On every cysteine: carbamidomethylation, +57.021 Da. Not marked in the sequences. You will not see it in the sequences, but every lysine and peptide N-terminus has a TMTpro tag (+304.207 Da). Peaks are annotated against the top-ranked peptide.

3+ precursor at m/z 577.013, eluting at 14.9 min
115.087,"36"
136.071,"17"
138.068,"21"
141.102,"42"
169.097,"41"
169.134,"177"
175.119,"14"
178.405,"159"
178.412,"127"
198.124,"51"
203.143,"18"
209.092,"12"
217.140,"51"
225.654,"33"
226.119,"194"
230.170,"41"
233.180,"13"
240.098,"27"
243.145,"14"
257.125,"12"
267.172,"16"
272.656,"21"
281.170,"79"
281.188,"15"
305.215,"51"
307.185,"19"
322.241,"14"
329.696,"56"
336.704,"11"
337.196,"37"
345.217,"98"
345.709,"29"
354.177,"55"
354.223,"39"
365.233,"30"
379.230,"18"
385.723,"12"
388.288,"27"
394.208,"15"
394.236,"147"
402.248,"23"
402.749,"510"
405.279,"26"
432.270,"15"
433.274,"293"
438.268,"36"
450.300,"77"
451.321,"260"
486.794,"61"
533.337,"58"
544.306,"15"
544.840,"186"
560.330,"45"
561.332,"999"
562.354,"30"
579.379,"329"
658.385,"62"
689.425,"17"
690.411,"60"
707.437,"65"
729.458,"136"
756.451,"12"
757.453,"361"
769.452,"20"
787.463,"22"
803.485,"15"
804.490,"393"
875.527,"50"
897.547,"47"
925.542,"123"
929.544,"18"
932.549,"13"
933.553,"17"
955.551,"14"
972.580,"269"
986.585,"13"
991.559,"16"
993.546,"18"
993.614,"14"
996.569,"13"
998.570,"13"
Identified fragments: 451.321 = y1+ +K | 579.379 = y2+ +Q | 707.437 = y3+ +Q | 354.223 = y3++ | 804.490 = y4+ +P | 402.749 = y4++ | 875.527 = y5+ +A | 438.268 = y5++ | 972.580 = y6+ +P | 486.794 = y6++ | 433.274 = b1+ +Q | 561.332 = b2+ +Q | 658.385 = b3+ +P | 757.453 = b4+ +V | 925.542 = b6+ +PA | 562.354 = y2-NH3+ | 689.425 = y3-H2O+ | 690.411 = y3-NH3+ | 345.709 = y3-NH3++ | 787.463 = y4-NH3+ | 394.236 = y4-NH3++ | 955.551 = y6-NH3+ | 544.306 = b2-NH3+ | 405.279 = a1+ | 533.337 = a2+ | 729.458 = a4+ | 897.547 = a6+ | 141.102 = int(PA-CO) | 169.097 = int(PA) | 198.124 = int(QP-CO) | 226.119 = int(QP) | 257.125 = int(QQ) | 354.177 = int(PQQ) | 394.208 = int(PAPQ) | 305.215 = tag ion
Candidate: QQPVPAPQQK (confident, 99%)
Molecular formula: C65[13C]14H131N17[15N]4O21; Protein: Transforming acidic coiled-coil-containing protein 2 (TACC2, O95359); Protein positions: 1090-1099; Organism: Homo sapiens; Measured neutral mass: 1728.017 Da

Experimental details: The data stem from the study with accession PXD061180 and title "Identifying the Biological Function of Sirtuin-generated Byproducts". The material is from Homo sapiens. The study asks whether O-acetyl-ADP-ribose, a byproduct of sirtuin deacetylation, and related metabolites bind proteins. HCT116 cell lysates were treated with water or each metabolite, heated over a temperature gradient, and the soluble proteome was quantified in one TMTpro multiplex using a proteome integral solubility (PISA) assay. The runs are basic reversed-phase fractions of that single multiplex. Experimental condition: strain: HCT116; material: cell lysate; extract: soluble fraction after 48-58 °C heat gradient; multiplexed treatments: water control, O-acetyl-ADP-ribose, ADP-ribose, nicotinamide, NAD, AMP (1 mM each). Enzyme used for proteolysis: trypsin. MS/MS on Orbitrap Fusion Lumos, fragmentation by HCD.